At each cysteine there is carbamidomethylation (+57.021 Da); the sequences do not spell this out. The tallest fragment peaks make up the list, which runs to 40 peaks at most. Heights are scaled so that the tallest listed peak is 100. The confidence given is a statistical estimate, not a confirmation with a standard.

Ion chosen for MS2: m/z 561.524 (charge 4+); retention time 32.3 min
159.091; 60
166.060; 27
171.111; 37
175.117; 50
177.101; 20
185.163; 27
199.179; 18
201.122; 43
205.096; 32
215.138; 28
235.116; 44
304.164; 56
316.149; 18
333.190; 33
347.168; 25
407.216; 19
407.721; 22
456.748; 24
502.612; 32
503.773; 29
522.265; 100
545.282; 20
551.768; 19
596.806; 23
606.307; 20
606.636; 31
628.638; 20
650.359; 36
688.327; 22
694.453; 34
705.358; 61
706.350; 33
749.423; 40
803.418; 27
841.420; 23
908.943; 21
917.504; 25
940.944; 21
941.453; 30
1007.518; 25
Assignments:
mz,ion
522.265,y4
159.091,immonium W
175.117,y1
749.423,y6
650.359,y5
941.453,y16^2 iso1
503.773,y8^2
917.504,y7-H2O
596.806,y10^2
940.944,y16^2
Candidate sequences:
#1 GAPHPPSM[Oxidation]LM[Oxidation]ADAWVKPYSR [0.90]
Formula: C100H151N27O28S2
Calculated monoisotopic mass: 2242.0663 Da
Matched intensity: 32%
Backbone bonds with an ion: 7 of 19
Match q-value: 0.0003
Residues whose order the peaks leave open: G1-H4, P5-M10, A11-D12, A13-W14, P17-S19

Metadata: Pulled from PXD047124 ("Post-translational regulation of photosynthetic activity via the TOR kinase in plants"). The sample analysed here came from Nicotiana benthamiana. Recorded for this sample: material: leaf; treatment: biotin labelling; time: 30 min; extract: streptavidin enrichment of biotinylated proteins. The peptides result from digestion with trypsin. Instrument: Q Exactive, HCD.